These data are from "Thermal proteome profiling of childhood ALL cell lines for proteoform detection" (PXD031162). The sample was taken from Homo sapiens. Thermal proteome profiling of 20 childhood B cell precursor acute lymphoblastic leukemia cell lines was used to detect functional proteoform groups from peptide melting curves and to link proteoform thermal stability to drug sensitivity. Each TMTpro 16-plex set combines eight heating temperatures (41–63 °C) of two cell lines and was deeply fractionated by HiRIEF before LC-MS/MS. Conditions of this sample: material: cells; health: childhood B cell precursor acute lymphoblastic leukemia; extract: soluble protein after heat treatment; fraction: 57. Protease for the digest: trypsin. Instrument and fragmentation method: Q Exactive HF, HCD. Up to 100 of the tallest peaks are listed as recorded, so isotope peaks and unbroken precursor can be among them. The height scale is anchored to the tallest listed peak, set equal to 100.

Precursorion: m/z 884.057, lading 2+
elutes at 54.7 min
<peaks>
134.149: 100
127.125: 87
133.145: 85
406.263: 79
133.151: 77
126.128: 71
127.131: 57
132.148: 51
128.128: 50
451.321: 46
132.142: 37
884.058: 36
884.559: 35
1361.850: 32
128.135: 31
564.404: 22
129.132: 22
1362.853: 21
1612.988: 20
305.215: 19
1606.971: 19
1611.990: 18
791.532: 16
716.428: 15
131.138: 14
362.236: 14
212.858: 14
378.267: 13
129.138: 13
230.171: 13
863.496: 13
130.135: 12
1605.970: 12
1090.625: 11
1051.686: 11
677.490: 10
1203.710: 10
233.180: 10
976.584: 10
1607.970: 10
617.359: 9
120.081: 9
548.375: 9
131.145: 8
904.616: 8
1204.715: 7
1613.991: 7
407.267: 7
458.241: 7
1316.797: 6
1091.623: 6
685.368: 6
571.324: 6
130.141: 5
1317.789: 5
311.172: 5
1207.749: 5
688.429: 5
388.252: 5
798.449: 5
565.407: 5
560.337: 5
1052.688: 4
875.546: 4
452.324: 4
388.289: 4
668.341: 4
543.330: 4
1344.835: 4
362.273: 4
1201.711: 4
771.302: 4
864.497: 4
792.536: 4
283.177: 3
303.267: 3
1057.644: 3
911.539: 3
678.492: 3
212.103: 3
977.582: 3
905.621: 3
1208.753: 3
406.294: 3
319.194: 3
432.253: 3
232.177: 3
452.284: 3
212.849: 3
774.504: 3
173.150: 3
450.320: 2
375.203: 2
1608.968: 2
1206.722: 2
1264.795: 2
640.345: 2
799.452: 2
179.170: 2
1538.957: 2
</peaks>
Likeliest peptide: (+304.21)-TPGGVFLNLLK(+304.21)
Match confidence: high
Modifications: a TMTpro tag on the N-terminus and a TMTpro tag on K11 | Formula: C71[13C]14H141N15[15N]4O20 | Bond coverage: 10 of 10 | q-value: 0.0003 | Species: Homo sapiens | Residues whose order the peaks leave open: none
Annotated peaks:
451.32	y1+ +K(+304.21)
564.40	y2+ +L
677.49	y3+ +L
791.53	y4+ +N
904.62	y5+ +L
1051.69	y6+ +F
1264.80	y9+ +GGV
1361.85	y10+ +P
406.26	b1+ +(+304.21)-T
560.34	b3+ +PG
617.36	b4+ +G
716.43	b5+ +V
863.50	b6+ +F
976.58	b7+ +L
1090.63	b8+ +N
1203.71	b9+ +L
1316.80	b10+ +L
774.50	y4-NH3+
1344.84	y10-NH3+
378.27	a1+
688.43	a5+
875.55	parent-NH3++
884.06	parent++
212.10	internal-PGG
311.17	internal-PGGV
375.20	internal-FLN
458.24	internal-PGGVF
571.32	internal-PGGVFL
120.08	imm F
305.22	cleaved tag
126.13	reporter ion
127.13	reporter ion
127.13	reporter ion
128.13	reporter ion
128.14	reporter ion
129.13	reporter ion
129.14	reporter ion
130.14	reporter ion
130.14	reporter ion
131.14	reporter ion
131.15	reporter ion
132.14	reporter ion
132.15	reporter ion
133.15	reporter ion
133.15	reporter ion
134.15	reporter ion
407.27	b1+ isotope
452.32	y1+ isotope
565.41	y2+ isotope
678.49	y3+ isotope
792.54	y4+ isotope
864.50	b6+ isotope
884.56	parent++ isotope
905.62	y5+ isotope
977.58	b7+ isotope
1052.69	y6+ isotope
1091.62	b8+ isotope
1204.72	b9+ isotope
1317.79	b10+ isotope
1362.85	y10+ isotope